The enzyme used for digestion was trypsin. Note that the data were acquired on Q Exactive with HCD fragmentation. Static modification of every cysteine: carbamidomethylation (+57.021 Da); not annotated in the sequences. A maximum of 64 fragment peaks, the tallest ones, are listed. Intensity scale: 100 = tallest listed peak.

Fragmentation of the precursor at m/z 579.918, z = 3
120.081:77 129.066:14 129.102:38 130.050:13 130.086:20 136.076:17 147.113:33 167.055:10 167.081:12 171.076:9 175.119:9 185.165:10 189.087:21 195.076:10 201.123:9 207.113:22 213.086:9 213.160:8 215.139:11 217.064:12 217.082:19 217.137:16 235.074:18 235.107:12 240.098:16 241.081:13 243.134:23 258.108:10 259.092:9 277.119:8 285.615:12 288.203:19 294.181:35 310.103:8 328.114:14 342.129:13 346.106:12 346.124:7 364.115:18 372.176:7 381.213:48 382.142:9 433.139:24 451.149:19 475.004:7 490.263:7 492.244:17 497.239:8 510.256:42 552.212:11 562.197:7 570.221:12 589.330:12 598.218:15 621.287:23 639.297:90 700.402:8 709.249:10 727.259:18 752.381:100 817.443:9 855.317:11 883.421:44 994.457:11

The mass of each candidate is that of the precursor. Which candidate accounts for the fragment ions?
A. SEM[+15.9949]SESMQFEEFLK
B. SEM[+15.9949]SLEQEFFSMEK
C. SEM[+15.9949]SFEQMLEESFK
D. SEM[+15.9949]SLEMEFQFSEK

C = SEM[+15.9949]SFEQMLEESFK. Tally of matched b and y ions: 4 for A, 4 for B, 13 for C and 5 for D.

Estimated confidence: very strong
Assigned peaks: 147.113 y1, 294.181 y2, 381.213 y3, 510.256 y4, 639.297 y5, 752.381 y6, 883.421 y7, 217.082 b2, 364.115 b3, 451.149 b4, 598.218 b5, 727.259 b6, 855.317 b7, 129.102 y1-H2O, 130.086 y1-NH3, 492.244 y4-H2O, 621.287 y5-H2O, 994.457 y8-NH3, 497.239 y8-H2O++, 346.106 b3-H2O, 433.139 b4-H2O, 709.249 b6-H2O, 189.087 a2, 570.221 a5, 207.113 SF-CO internal, 215.139 LE-CO internal, 217.064 M[+15.9949]S-H2O internal, 235.074 M[+15.9949]S internal, 235.107 SF internal, 240.098 EQ-H2O internal, 241.081 EE-H2O internal, 243.134 LE internal, 258.108 EQ internal, 259.092 EE internal, 277.119 FE internal, 328.114 EES-H2O internal, 346.124 EES internal, 372.176 LEE internal, 382.142 M[+15.9949]SF internal, 120.081 imm(F)